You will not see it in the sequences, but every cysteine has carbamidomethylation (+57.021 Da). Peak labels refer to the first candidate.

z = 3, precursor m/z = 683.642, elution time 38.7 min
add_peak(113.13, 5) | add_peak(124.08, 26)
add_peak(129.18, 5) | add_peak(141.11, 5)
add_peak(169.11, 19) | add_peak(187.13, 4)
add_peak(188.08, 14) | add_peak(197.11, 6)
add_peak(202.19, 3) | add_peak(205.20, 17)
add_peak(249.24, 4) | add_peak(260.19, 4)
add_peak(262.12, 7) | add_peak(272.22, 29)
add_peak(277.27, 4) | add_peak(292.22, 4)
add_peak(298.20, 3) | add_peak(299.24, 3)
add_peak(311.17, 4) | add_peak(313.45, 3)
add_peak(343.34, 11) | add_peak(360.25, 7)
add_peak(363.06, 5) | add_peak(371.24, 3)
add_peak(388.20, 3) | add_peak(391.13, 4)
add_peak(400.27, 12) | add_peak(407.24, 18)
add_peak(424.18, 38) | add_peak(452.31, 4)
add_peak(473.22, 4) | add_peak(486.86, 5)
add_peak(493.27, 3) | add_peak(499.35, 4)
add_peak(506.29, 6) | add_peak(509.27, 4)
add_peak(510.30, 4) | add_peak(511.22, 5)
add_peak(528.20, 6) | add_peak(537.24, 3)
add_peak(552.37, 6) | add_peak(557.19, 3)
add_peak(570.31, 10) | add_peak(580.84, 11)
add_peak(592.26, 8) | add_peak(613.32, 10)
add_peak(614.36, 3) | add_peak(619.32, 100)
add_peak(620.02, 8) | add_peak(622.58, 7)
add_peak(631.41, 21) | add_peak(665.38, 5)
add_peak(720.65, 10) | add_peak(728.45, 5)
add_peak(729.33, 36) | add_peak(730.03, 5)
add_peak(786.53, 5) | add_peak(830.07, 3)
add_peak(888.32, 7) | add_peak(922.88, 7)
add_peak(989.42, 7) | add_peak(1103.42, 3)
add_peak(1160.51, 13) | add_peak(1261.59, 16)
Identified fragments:
y(2) +PR 272.22
y(3) +K 400.27
y(4) +V 499.35
y(5) +N 613.32
y(6) +D 728.45
y(7) +C 888.32
y(8) +T 989.42
y(9) +N 1103.42
y(9)^2 552.37
y(10) +G 1160.51
y(10)^2 580.84
y(11) +T 1261.59
y(11)^2 631.41
y(13)^2 +PV 729.33
y(14)^2 +N 786.53
y(15)^2 +S 830.07
y(17)^2 +GE 922.88
b(2) +GM(ox) 205.20
b(3) +G 262.12
b(4) +E 391.13
b(6) +SN 592.26
b(2)-H2O 187.13
b(2)-NH3 188.08
y(5)+i 614.36
Sequence: GM(ox)GESNPVTGNTCDNVKPR (prob. 0.99)
Modifications: oxidation on M2
Calculated mass: 2047.9051 Da
Intensity explained: 40%
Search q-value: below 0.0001
Residues whose order the peaks leave open: G1-M2, P7-V8, P18-R19

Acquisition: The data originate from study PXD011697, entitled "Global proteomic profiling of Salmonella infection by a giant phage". Origin (species): Salmonella phage SPN3US. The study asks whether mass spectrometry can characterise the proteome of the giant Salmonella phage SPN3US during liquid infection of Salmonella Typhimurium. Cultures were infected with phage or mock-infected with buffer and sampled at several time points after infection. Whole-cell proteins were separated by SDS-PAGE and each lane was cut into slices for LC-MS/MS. The sample: material: cells; medium: M9CA medium with glucose. Digestion: trypsin. Analysis was carried out on Orbitrap Fusion Lumos. MS2 resolution: low (0.5 m/z tolerance).